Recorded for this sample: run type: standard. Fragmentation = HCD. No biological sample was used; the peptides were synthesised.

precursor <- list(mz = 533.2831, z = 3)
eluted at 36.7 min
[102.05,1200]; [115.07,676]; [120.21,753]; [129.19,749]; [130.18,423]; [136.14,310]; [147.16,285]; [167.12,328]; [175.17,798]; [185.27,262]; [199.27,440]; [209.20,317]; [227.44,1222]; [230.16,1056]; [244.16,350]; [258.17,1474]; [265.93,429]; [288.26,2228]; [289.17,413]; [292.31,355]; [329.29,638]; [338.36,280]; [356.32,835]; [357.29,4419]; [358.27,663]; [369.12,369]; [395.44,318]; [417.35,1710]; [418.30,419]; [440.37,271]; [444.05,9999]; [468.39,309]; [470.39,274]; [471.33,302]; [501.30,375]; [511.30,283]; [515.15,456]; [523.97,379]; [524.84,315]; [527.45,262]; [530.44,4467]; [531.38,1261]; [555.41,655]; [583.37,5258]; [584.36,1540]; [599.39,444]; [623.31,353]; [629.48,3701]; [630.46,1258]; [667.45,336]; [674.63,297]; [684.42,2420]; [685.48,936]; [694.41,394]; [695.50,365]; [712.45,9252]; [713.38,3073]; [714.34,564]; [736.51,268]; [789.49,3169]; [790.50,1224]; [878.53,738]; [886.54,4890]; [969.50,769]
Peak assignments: no assignments
Matches:
1. RSLPEEPC[+57.0215]VLEIR [0.60]
Neutral mass: 1596.827 Da